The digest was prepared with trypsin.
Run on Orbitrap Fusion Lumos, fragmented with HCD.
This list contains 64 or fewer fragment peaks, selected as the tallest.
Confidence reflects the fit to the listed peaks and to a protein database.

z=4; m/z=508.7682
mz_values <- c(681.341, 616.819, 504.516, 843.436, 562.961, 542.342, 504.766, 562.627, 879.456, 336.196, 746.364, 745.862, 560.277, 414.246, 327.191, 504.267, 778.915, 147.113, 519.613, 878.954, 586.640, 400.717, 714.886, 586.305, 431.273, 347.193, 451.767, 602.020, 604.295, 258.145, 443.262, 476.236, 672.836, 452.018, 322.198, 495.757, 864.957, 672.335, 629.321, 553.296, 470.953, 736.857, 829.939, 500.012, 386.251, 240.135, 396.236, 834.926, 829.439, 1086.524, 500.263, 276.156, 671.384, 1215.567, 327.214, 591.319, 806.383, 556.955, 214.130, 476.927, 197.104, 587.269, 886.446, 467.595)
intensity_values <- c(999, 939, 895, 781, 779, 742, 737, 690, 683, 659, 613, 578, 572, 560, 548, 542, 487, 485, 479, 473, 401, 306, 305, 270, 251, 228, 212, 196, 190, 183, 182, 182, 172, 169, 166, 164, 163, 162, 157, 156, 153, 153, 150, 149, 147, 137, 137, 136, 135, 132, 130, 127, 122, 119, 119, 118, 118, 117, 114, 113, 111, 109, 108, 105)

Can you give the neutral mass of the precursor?
Take the m/z, subtract 1.00728, multiply what remains by 4, and you get 2031.044 Da.

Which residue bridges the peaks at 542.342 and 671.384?
Gap 129.042: glutamate (E), residue mass 129.043.

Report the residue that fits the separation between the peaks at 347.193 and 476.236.
Spacing 129.043 -> glutamate (E), residue mass 129.043.

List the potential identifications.
GRLSKEEIERMVQEAEK
Match confidence: 99%

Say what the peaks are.
* 147.113 = y1
* 197.104 = b2-NH3
* 214.130 = b2
* 258.145 = y2-H2O
* 276.156 = y2
* 327.191 = b6-H2O++
* 327.214 = b3
* 336.196 = b6++
* 347.193 = y3
* 386.251 = a4
* 396.236 = b4-H2O
* 400.717 = b7++
* 414.246 = b4
* 476.236 = y4
* 476.927 = b12+++
* 495.757 = y8++
* 504.267 = parent-H2O++++
* 504.516 = parent-NH3++++
* 504.766 = parent-NH3++++ isotope
* 519.613 = b13+++
* 542.342 = b5
* 560.277 = y9++
* 562.627 = b14+++
* 562.961 = b14+++ isotope
* 586.305 = b15+++
* 586.640 = b15+++ isotope
* 587.269 = y5-NH3
* 591.319 = b10-NH3++
* 604.295 = y5
* 616.819 = y10++
* 629.321 = b16+++
* 671.384 = b6
* 672.335 = y11-H2O++
* 672.836 = y11-H2O++ isotope
* 681.341 = y11++
* 714.886 = b12++
* 736.857 = y12-H2O++
* 745.862 = y12++
* 746.364 = y12++ isotope
* 778.915 = b13++
* 834.926 = b14-NH3++
* 843.436 = b14++
* 878.954 = b15++
* 879.456 = b15++ isotope